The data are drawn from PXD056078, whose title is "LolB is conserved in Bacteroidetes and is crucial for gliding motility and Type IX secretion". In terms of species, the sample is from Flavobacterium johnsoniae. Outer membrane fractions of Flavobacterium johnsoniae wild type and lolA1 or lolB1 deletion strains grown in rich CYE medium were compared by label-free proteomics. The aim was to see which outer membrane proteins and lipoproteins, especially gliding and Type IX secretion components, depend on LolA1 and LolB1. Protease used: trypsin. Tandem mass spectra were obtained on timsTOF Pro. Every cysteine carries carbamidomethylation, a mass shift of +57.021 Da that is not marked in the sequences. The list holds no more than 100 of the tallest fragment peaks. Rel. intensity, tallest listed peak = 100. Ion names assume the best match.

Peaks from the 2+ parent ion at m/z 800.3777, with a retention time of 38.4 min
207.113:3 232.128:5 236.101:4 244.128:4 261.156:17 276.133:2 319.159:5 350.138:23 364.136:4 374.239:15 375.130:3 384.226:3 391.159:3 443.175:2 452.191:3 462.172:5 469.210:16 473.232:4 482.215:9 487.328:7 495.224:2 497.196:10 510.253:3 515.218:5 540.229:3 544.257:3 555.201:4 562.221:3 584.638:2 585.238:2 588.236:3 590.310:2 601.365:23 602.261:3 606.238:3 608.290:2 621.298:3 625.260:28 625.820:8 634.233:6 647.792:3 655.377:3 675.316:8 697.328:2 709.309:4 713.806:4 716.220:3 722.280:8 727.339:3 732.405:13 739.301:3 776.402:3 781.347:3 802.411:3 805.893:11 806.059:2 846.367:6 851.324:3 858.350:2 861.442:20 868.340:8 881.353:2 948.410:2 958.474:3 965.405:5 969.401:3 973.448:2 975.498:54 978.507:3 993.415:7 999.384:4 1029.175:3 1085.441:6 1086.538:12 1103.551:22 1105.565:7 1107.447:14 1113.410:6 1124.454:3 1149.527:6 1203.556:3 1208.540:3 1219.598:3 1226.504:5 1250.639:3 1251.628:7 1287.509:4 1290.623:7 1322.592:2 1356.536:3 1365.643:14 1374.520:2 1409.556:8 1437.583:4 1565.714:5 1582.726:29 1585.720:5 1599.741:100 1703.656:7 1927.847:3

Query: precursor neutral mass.
A neutral mass of 1598.741 Da follows from (m/z − 1.00728) × 2.

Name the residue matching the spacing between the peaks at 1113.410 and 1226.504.
The match is leucine or isoleucine (L/I): gap 113.094, residue mass 113.084.

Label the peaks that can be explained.
261.156	y2 +NK
374.239	y3 +I
487.328	y4 +L
601.365	y5 +N
732.405	y6 +M
861.442	y7 +E
975.498	y8 +N
1103.551	y9 +Q
1250.639	y10 +F
625.820	y10 2+
1365.643	y11 +D
350.138	b3 +YAD
497.196	b4 +F
625.260	b5 +Q
739.301	b6 +N
868.340	b7 +E
999.384	b8 +M
1113.410	b9 +N
1226.504	b10 +L
244.128	y2-NH3
958.474	y8-NH3
1086.538	y9-NH3
722.280	b6-NH3
851.324	b7-NH3
1322.592	b11-NH3
207.113	a2
469.210	a4
1599.741	parent
276.133	int. FQ
375.130	int. NEM
391.159	int. DFQ

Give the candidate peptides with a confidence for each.
YADFQNEMNLINK
Certainty: confident, 99%

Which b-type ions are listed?
b3, b4, b5, b6, b7, b8, b9 and b10.

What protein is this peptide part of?
Ribonucleoside-triphosphate reductase class III catalytic subunit (SAMN05444388_11233, A0A1M5TTG1), residues 321 to 333.

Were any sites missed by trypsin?
No missed sites.